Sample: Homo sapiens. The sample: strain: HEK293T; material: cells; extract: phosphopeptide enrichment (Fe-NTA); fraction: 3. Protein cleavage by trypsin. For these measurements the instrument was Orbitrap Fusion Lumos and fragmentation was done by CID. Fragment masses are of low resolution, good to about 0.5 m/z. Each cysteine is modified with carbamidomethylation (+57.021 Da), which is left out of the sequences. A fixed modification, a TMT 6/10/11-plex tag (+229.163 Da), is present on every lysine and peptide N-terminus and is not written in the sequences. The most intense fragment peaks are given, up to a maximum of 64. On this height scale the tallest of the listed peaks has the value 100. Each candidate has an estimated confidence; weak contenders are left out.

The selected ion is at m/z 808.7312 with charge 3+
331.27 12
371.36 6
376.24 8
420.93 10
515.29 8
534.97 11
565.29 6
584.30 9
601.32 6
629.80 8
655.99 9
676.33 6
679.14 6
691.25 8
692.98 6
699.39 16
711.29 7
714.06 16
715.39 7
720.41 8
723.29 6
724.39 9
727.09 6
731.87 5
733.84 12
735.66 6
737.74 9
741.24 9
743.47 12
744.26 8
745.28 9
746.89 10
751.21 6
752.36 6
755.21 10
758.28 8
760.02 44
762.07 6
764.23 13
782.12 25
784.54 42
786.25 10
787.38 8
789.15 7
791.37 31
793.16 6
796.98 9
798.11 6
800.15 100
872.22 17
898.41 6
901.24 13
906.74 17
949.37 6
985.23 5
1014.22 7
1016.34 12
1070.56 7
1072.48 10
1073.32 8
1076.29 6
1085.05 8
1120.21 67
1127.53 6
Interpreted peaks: 331.27 y2 +RR | 371.36 y6^2+ | 420.93 y7^2+ +V | 534.97 y9^2+ +VE | 655.99 y11^2+ +IE | 720.41 y12^2+ +E | 872.22 y15^2+ +SSE | 515.29 b3 +AVD | 985.23 b7 | 724.39 y6-NH3 | 906.74 y16-H3PO4^2+ | 584.30 b4-H3PO4 | 758.28 b6-H3PO4 | 1016.34 b8-H3PO4 | 565.29 b9-H3PO4^2+ | 629.80 b10-H3PO4^2+ | 741.24 y6 or a5
ID: AVDS[Phospho]SSEEIEVEVPVVDRR
Assignment confidence: 0.70
Other possibilities: AVDSSS[Phospho]EEIEVEVPVVDRR (0.15); AVDSS[Phospho]SEEIEVEVPVVDRR (0.10)
The peaks do not settle the modification site.
Species: Homo sapiens
Precursor neutral mass: 2423.172 Da